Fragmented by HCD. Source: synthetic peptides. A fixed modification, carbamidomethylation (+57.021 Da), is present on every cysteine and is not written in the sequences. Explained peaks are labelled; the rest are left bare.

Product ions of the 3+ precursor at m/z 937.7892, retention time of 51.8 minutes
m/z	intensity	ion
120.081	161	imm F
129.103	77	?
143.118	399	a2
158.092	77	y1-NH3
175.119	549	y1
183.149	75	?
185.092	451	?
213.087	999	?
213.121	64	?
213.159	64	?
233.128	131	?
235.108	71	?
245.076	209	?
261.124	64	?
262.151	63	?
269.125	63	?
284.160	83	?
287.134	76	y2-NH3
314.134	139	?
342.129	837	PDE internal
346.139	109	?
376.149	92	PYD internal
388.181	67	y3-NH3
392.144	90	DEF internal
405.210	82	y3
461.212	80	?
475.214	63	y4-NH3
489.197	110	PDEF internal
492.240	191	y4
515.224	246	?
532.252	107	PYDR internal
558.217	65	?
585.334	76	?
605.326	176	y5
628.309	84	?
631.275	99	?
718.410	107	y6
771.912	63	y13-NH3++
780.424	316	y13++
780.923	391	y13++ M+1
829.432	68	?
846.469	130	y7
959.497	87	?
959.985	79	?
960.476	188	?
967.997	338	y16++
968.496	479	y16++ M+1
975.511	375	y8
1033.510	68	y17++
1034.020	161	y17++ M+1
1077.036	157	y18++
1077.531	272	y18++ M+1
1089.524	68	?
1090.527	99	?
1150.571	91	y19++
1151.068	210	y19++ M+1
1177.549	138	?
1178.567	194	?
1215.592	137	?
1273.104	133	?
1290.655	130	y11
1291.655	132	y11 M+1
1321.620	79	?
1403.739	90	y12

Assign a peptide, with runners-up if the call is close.
GLPDEFSMPYDRILSDEQLLSTER
Chance of being right: 99%

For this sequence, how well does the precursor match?
The calculated value is m/z 937.7884, and the resulting error is +0.9 ppm.

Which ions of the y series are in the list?
y1, y3, y4, y5, y6, y7, y8, y11, y12, y13, y16, y17, y18 and y19.